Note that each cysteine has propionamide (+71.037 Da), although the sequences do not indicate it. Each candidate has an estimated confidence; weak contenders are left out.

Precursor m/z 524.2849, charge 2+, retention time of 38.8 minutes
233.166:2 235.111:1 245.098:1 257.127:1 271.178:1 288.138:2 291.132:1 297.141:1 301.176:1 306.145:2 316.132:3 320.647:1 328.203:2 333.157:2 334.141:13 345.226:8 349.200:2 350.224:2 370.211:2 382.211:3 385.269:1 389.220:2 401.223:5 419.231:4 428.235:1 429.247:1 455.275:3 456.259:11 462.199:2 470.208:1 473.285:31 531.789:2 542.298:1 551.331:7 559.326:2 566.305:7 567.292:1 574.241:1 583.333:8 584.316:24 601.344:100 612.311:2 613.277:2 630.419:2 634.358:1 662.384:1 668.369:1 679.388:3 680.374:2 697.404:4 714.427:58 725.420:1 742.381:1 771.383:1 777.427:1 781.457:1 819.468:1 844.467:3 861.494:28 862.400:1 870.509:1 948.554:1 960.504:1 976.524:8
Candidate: ADFIQQGIR
P(correct): 99%
Chemical formula: C46H74N14O14 | Calculated monoisotopic mass: 1046.5509 Da | Error: +4.2 ppm | Matched intensity: 78% | Protein match: Dehydrogenase/reductase SDR family member 6 (BDH2, Q9BUT1) | Location: 163-171 | Species: Homo sapiens | Cleavage: one end was not made by the enzyme | Order not shown by the fragments: G7-R9
Peak labels: 257.127 int(QQ), 271.178 y2-NH3, 301.176 y5++, 306.145 a3, 316.132 b3-H2O, 328.203 y3-NH3, 334.141 b3, 345.226 y3, 349.200 y6-NH3++, 370.211 int(IQQ), 389.220 int(FIQ), 455.275 y4-H2O, 456.259 y4-NH3, 473.285 y4, 584.316 y5-NH3, 601.344 y5, 697.404 y6-NH3, 714.427 y6, 844.467 y7-NH3, 861.494 y7, 976.524 y8

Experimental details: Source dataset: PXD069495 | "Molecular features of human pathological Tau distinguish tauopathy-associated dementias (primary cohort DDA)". Sample: Homo sapiens. Experimental condition: material: cerebral cortex; clinical group: Alzheimer disease; extract: sarkosyl-insoluble fraction. Proteins were subjected to digestion with trypsin. Instrument | timsTOF Pro.